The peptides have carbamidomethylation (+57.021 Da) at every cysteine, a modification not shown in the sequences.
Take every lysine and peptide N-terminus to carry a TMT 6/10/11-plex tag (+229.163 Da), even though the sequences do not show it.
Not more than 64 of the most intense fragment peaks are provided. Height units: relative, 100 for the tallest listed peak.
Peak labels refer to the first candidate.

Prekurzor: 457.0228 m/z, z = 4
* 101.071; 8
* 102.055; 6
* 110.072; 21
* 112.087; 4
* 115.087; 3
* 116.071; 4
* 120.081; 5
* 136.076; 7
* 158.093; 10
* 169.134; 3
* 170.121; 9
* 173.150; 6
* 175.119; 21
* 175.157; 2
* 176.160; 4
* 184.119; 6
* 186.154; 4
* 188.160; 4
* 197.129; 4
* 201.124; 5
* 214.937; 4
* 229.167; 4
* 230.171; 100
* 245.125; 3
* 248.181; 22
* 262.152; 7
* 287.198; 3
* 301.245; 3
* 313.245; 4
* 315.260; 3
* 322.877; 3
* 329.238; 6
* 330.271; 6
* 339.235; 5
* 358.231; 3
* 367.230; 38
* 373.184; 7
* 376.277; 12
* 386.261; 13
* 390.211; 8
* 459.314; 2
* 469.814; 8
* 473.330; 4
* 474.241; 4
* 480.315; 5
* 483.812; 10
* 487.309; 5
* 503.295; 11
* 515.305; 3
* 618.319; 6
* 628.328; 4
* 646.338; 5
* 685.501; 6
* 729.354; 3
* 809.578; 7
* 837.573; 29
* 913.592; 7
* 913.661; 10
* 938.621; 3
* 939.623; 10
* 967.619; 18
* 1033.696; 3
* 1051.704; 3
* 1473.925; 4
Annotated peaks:
175.12 → y1
262.15 → y2
390.21 → y3
503.30 → y4
618.32 → y5
367.23 → b1
184.12 → b1^2+
480.32 → b2
837.57 → b3
483.81 → b4^2+
322.88 → b4^3+
158.09 → y1-NH3
245.13 → y2-NH3
373.18 → y3-NH3
729.35 → y6-NH3
339.24 → a1
809.58 → a3
101.07 → imm Q
102.06 → imm E
110.07 → imm H
112.09 → imm R-NH3
230.17 → tag ion
Call: HLKEIQDLQSR
Posterior probability: 0.99
Mods: only the fixed ones | Formula: C74[13C]8H139N21[15N]2O23 | Calculated mass: 1824.0623 Da | Mass error: -0.1 ppm | Matched intensity: 57% | Protein: Serine/threonine-protein kinase WNK1 (WNK1, Q9H4A3) | Residues: 2083-2093 | Taxon: Homo sapiens | Stretches of unproven order: I5-Q6

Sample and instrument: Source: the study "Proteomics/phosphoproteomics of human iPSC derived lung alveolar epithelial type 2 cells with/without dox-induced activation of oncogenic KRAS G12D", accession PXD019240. The sample was prepared from Homo sapiens. Sample details: strain: iPSC line with NKX2-1 GFP and SFTPC tdTomato reporters; material: iPSC-derived alveolar epithelial type 2 cells; genotype: doxycycline-inducible KRAS G12D in AAVS1; extract: whole proteome; tmt mix: doxycycline vs vehicle. Cleaved with trypsin. The experiment used Q Exactive HF-X as its mass spectrometer. Where isotope peaks gave a fragment's charge, it was converted to its singly charged m/z.